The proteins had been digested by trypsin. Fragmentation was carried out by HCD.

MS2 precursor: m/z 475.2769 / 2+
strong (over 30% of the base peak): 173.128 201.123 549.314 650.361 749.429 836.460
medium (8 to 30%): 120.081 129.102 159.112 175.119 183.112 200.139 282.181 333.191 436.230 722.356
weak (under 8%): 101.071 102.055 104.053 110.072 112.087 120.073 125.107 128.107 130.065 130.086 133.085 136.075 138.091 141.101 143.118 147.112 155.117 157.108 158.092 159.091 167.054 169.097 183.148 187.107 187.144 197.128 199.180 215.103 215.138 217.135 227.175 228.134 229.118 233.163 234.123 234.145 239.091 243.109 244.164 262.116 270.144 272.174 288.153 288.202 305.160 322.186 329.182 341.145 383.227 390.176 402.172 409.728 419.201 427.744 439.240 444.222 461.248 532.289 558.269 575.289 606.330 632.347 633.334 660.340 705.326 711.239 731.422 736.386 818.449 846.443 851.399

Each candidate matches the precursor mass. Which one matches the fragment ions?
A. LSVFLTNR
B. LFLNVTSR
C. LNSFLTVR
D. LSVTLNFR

Selected: D, LSVTLNFR. Matching the b and y ions to the spectrum gives 5 for A, 2 for B, 3 for C and 8 for D.

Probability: 99%
Assignments:
650.36: y5
201.12: b2
836.46: y7
749.43: y6
173.13: a2
549.31: y4
120.08: imm. F
175.12: y1
436.23: y3
183.11: b2-H2O
159.11: int(SV-CO)
200.14: int(LN-CO)
282.18: b3-H2O
818.45: y7-H2O
419.20: y3-NH3
187.11: int(SV)
322.19: y2
158.09: y1-NH3
305.16: y2-NH3
187.14: int(TL-CO)
262.12: int(NF)
288.15: int(SVT)
215.14: int(TL)
270.14: int(SVT-H2O)
383.23: b4-H2O
169.10: int(SV-H2O)
228.13: int(LN)
632.35: y5-H2O
633.33: y5-NH3
197.13: int(TL-H2O)
234.12: int(NF-CO)
532.29: y4-NH3
329.18: int(TLN)
731.42: y6-H2O
409.73: y7-H2O++
112.09: imm. R-NH3
157.11: y1-H2O